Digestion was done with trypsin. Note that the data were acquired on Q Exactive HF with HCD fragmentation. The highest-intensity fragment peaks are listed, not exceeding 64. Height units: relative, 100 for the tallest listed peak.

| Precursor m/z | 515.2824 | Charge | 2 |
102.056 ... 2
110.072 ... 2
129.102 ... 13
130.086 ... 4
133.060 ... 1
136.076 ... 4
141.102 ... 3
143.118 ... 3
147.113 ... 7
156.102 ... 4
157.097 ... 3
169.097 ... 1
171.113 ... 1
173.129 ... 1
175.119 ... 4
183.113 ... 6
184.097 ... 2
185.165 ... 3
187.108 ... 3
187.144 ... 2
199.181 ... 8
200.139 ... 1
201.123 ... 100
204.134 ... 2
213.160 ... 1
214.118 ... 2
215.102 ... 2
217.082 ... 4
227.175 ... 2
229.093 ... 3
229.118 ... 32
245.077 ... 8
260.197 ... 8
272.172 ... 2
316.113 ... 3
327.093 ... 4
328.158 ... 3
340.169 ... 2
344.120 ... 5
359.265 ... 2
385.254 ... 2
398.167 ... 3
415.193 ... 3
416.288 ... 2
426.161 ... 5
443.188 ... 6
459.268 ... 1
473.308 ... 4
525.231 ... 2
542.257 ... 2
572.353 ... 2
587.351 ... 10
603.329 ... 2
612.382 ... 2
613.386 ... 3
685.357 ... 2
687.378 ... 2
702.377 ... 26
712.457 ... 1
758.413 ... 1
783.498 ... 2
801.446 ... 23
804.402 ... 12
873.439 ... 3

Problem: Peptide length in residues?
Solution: The peptide is 10 residues long.

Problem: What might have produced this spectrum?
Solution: DLVDNGGVIK (99%)

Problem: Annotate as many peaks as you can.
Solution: 129.102 (y1-H2O), 130.086 (y1-NH3), 147.113 (y1), 157.097 (int GV), 185.165 (int LV-CO), 187.108 (int VD-CO), 201.123 (a2), 213.160 (int LV), 214.118 (int GGV), 215.102 (int VD), 229.093 (int NGG), 229.118 (b2), 260.197 (y2), 344.120 (int DNGG), 359.265 (y3), 416.288 (y4), 473.308 (y5), 587.351 (y6), 685.357 (y7-NH3), 702.377 (y7), 801.446 (y8)

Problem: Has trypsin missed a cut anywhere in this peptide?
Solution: No missed sites.